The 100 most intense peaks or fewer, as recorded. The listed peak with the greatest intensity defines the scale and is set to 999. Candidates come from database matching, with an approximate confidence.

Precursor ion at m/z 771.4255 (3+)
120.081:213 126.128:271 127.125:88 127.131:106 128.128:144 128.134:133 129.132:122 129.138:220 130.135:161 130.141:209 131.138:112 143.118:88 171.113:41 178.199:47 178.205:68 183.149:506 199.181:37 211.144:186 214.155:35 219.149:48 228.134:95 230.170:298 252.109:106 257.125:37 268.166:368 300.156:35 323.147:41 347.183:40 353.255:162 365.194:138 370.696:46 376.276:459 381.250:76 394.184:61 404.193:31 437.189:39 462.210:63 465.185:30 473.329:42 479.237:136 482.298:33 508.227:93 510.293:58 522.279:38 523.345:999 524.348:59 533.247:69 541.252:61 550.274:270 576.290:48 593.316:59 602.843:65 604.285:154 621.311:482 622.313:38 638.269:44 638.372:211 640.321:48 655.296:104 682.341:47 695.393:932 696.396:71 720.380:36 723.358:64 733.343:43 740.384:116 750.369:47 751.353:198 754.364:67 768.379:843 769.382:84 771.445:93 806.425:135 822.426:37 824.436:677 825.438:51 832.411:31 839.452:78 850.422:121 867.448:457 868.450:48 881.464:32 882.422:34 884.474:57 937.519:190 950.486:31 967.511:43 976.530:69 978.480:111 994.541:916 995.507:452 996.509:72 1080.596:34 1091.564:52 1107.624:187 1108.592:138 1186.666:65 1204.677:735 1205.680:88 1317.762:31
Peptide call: LNHNAAFVQIPIGLEGDFK(tmt)
Match confidence: near certain, 98%
Explained intensity: 90%
Backbone bonds with an ion: 17 of 18
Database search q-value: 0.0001
Protein match: Elongation factor G, mitochondrial (Gfm1, Q8K0D5)
Position in protein: 195-213
Species: Mus musculus
Neutral mass: 2311.255 Da
Residues the ladder does not order: L1-N2
Ions assigned: 120.081: immonium F; 126.128: tag reporter; 127.125: tag reporter; 127.131: tag reporter; 128.128: tag reporter; 128.134: tag reporter; 129.132: tag reporter; 129.138: tag reporter; 130.135: tag reporter; 130.141: tag reporter; 131.138: tag reporter; 143.118: int IG-CO; 171.113: int IG; 183.149: int IP-CO; 211.144: int IP; 228.134: b2; 230.170: tag ion; 252.109: int NH; 257.125: int NAA; 268.166: int PIG; 300.156: int GLE; 323.147: int HNA; 347.183: b3-H2O; 365.194: b3; 376.276: y1; 381.250: int IPIG; 394.184: int HNAA; 404.193: int NAAF; 437.189: int NHNA; 462.210: b4-NH3; 479.237: b4; 510.293: int PIGLE; 522.279: a5; 523.345: y2; 524.348: y2 iso1; 533.247: b5-NH3; 550.274: b5; 593.316: a6; 602.843: y9^2+; 604.285: b6-NH3; 621.311: b6; 622.313: b6 iso1; 638.372: y3; 695.393: y4; 696.396: y4 iso1; 740.384: a7; 750.369: b7-H2O; 751.353: b7-NH3; 768.379: b7; 769.382: b7 iso1; 806.425: y5-H2O; 824.436: y5; 825.438: y5 iso1; 839.452: a8; 850.422: b8-NH3; 867.448: b8; 868.450: b8 iso1; 937.519: y6; 967.511: a9; 976.530: y7-H2O; 978.480: b9-NH3; 994.541: y7; 995.507: b9; 996.509: b9 iso1; 1080.596: a10; 1091.564: b10-NH3; 1107.624: y8; 1108.592: b10; 1186.666: y9-H2O; 1204.677: y9; 1205.680: y9 iso1; 1317.762: y10

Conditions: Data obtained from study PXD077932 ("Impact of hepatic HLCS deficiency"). Derived from Mus musculus. Experimental condition: run type: fraction series; material: liver; genotype: Hlcs floxed; time: 24 h fasted; tmt mix: eGFP-injected control and iCre-injected Hlcs liver knockout; fraction: 4. Cleavage enzyme: trypsin. The instrument was Orbitrap Fusion Lumos, and the fragmentation method was HCD.